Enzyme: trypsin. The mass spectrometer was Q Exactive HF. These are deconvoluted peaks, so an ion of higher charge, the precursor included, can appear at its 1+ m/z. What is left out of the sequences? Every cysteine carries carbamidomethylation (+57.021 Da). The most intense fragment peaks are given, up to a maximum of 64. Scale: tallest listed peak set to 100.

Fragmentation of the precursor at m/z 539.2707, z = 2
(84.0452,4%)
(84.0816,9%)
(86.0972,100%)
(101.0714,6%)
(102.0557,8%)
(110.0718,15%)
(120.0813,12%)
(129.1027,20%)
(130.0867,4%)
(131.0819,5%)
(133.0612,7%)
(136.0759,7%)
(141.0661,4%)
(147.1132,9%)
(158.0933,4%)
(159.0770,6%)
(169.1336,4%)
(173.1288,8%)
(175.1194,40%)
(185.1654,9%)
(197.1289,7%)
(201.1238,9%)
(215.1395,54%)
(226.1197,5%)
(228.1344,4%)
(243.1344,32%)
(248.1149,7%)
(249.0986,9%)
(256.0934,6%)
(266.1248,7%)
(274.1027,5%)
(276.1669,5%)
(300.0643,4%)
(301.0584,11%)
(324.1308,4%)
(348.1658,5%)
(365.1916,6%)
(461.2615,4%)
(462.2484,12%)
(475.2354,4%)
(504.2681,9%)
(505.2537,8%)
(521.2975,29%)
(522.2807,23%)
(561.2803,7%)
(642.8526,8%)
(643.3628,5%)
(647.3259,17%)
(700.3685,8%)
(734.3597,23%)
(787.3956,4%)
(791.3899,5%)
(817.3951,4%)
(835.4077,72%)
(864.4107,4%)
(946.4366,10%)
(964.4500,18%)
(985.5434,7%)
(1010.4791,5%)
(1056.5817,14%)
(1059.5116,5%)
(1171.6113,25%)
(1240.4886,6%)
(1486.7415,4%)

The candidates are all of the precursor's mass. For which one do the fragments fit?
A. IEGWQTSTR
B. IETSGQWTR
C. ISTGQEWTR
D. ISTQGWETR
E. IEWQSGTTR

B, which is IETSGQWTR. b and y ions matched in the spectrum: 5 for A, 8 for B, 5 for C, 4 for D and 5 for E.

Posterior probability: 99%
Explained peaks: 84.0452 -> immonium E-H2O; 86.0972 -> immonium L/I; 101.0714 -> immonium Q; 102.0557 -> immonium E; 158.0933 -> y1-NH3; 175.1194 -> y1; 215.1395 -> a2; 243.1344 -> b2; 276.1669 -> y2; 462.2484 -> y3; 647.3259 -> y5; 734.3597 -> y6; 817.3951 -> y7-H2O; 835.4077 -> y7; 946.4366 -> y8-H2O; 964.4500 -> y8